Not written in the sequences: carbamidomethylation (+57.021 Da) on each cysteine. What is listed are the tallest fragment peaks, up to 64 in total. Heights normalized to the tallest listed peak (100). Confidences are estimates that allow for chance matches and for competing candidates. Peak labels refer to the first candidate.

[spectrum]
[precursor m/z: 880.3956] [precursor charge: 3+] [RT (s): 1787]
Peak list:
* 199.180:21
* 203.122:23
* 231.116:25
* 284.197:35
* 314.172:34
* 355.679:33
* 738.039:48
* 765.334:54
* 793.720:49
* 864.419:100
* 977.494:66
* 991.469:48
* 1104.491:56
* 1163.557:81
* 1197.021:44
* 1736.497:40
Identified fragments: y6+ 765.334, y7+ +V 864.419, y8+ +I 977.494, y10+ +GE 1163.557, y18++ 1104.491, y20++ +NA 1197.021
Match: VM[Oxidation]NAPERM[Oxidation]EEEQGEIVECSIEK [very likely, 90%]
Mods: oxidation on M2 and oxidation on M8; Chemical formula: C106H175N29O43S3; Monoisotopic mass: 2638.1561 Da; Explained intensity: 53%; Organism: Anaerostipes caccae; Measured neutral mass: 2638.165 Da; Stretches of unproven order: V1-M2, N3-A4, P5-Q12, G13-E14, E17-K22

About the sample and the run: Species listed for the study: Anaerostipes caccae and Pseudoramibacter alactolyticus. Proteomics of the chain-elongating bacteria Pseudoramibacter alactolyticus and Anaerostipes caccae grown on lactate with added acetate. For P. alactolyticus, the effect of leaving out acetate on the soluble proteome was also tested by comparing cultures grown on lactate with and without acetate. The sample: material: cells; time: mid-exponential phase. Digestion protease: trypsin. Mass spectrometer: Q Exactive. Fragmentation method: HCD.